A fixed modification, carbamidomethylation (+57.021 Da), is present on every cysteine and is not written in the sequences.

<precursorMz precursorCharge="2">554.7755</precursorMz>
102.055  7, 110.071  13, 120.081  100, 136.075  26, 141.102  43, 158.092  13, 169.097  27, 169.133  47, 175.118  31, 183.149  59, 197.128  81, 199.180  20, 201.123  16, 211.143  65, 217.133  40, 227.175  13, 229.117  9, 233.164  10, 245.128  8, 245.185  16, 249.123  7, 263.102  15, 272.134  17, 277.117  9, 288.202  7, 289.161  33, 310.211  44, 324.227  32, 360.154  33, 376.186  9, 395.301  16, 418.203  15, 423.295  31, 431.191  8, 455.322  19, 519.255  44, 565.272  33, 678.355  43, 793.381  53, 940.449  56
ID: APFDLFENR [high, 99%]
Mods: none | Calculated mass: 1107.5349 Da | Precursor mass error: +1.4 ppm | Cleavages seen: 8 of 8 | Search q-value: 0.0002 | Precursor neutral mass: 1107.536 Da
Peaks accounted for:
imm F 120.081
y7 940.449
y6 793.381
y8 2+ 519.255
y5 678.355
a2 141.102
internal-PF-CO 217.133
y4 565.272
y2 289.161
internal-PFD 360.154
y1 175.118
b2 169.097
y2-NH3 272.134
internal-DL-CO 201.123
internal-FD 263.102
y3 418.203
y1-NH3 158.092
internal-DL 229.117
internal-FE 277.117
internal-FDL 376.186
internal-PF 245.128
b4 431.191
imm E 102.055
internal-FE-CO 249.123

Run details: The peptides result from digestion with trypsin. Fragmentation: HCD; instrument: Q Exactive.